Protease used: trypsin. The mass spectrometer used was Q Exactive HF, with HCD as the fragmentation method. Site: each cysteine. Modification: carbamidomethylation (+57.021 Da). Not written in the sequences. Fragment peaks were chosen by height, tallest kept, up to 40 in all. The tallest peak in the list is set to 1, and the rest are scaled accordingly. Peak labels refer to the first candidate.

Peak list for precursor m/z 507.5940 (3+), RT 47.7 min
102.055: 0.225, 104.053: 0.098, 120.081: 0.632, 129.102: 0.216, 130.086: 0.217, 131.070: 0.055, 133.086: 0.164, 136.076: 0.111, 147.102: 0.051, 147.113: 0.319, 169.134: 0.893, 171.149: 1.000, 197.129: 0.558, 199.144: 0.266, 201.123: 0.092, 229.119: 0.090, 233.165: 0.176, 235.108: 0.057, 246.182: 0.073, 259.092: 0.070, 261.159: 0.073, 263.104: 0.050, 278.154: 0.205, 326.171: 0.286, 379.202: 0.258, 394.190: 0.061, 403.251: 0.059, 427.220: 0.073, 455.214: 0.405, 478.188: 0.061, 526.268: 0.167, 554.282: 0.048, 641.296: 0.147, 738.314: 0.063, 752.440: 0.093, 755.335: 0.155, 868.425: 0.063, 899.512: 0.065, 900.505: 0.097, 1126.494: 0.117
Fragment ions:
- 147.113: y1
- 278.154: y2
- 379.202: y3
- 526.268: y4
- 641.296: y5
- 755.335: y6
- 868.425: y7
- 1126.494: y9
- 199.144: b2
- 129.102: y1-H2O
- 130.086: y1-NH3
- 738.314: y6-NH3
- 171.149: a2
- 169.134: internal VP-CO
- 197.129: internal VP
- 201.123: internal VE-CO
- 229.119: internal VE
- 235.108: internal DF-CO
- 259.092: internal EE
- 263.104: internal DF
- 326.171: internal PVE
- 455.214: internal PVEE
- 102.055: imm. E
- 104.053: imm. M
- 120.081: imm. F
Potential peptides:
1. VVPVEELNDFTMK [99%]
Mods: none
Chemical formula: C68H109N15O22S
Calculated mass: 1519.7592 Da
Mass error: +0.6 ppm
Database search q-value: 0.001
Measured neutral mass: 1519.760 Da
Order taken from the database: P3-V4